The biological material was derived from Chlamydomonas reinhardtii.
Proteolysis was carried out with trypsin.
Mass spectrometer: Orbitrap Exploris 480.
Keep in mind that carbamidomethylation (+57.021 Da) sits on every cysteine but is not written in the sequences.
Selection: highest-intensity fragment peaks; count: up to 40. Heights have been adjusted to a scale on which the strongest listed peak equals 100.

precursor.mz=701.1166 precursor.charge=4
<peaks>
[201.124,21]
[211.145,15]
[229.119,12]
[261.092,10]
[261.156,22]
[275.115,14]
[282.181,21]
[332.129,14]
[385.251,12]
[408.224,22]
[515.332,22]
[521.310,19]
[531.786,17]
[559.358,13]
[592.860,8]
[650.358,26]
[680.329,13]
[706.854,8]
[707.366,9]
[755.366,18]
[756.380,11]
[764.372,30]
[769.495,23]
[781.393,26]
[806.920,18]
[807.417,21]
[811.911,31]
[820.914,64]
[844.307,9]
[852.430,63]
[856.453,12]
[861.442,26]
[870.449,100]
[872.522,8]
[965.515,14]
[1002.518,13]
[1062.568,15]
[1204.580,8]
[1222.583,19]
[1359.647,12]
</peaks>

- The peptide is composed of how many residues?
  It contains 26 residues.

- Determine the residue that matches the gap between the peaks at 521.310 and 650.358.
  The gap is 129.048, which matches glutamate (E), residue mass 129.043.

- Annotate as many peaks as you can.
  201.124 [a2], 211.145 [internal-PI], 229.119 [b2], 261.092 [internal-ME], 261.156 [y2], 282.181 [internal-PAL], 332.129 [internal-AME], 408.224 [y3], 521.310 [y4], 531.786 [y9 2+], 650.358 [y5], 680.329 [b13 2+], 755.366 [b15-H2O 2+], 764.372 [b15 2+], 781.393 [y6], 811.911 [b16-H2O 2+], 820.914 [b16 2+], 852.430 [y7], 861.442 [b17-H2O 2+], 870.449 [b17 2+], 965.515 [y8], 1062.568 [y9], 1204.580 [b12-H2O], 1222.583 [b12], 1359.647 [b13]

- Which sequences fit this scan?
  EVVAGHDGTWVAHPALVPIAMEIFNK [firm, 99%]

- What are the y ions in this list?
  y2, y3, y4, y5, y6, y7, y8 and y9.